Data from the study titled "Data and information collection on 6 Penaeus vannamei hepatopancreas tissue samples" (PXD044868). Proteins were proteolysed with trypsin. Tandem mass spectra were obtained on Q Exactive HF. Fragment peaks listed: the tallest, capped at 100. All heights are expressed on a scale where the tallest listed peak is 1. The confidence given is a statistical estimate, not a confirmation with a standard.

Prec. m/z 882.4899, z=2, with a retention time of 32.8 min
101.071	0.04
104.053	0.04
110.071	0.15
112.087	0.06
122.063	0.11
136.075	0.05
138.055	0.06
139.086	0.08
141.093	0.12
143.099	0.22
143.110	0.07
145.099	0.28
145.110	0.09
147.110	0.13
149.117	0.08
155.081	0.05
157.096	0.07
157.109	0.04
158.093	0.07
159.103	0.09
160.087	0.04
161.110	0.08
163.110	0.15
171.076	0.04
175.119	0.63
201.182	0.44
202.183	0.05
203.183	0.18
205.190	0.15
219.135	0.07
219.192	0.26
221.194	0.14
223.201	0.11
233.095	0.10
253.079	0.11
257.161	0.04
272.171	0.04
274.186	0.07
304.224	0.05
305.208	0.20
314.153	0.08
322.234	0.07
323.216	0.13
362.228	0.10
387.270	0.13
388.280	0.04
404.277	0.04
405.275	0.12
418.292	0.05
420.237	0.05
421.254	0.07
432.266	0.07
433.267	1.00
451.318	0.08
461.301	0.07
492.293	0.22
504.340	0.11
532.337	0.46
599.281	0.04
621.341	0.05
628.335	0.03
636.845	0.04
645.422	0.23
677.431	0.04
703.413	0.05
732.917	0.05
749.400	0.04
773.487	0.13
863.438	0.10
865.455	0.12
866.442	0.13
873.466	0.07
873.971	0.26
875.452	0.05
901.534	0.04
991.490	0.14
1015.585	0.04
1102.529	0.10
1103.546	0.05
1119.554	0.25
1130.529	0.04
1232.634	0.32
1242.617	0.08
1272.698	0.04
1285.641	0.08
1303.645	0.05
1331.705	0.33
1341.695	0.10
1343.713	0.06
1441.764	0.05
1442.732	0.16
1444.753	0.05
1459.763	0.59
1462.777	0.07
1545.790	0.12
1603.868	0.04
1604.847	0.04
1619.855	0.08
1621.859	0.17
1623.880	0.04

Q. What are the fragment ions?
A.
m/z 175.119: y1
m/z 274.186: y2
m/z 421.254: y3
m/z 492.293: y4
m/z 621.341: y5
m/z 749.400: y6
m/z 863.438: y7
m/z 991.490: y8
m/z 1119.554: y9
m/z 1232.634: y10
m/z 1331.705: y11
m/z 433.267: b1
m/z 532.337: b2
m/z 645.422: b3
m/z 773.487: b4
m/z 901.534: b5
m/z 1015.585: b6
m/z 1272.698: b8
m/z 1343.713: b9
m/z 157.109: y1-H2O
m/z 158.093: y1-NH3
m/z 257.161: y2-NH3
m/z 1102.529: y9-NH3
m/z 405.275: a1
m/z 504.340: a2
m/z 873.466: p-H2O++
m/z 873.971: p-NH3++
m/z 101.071: imm(Q)
m/z 112.087: imm(R-NH3)

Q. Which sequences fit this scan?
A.
1. [iTRAQ8plex]-QVIQQNQEAFVR, 99%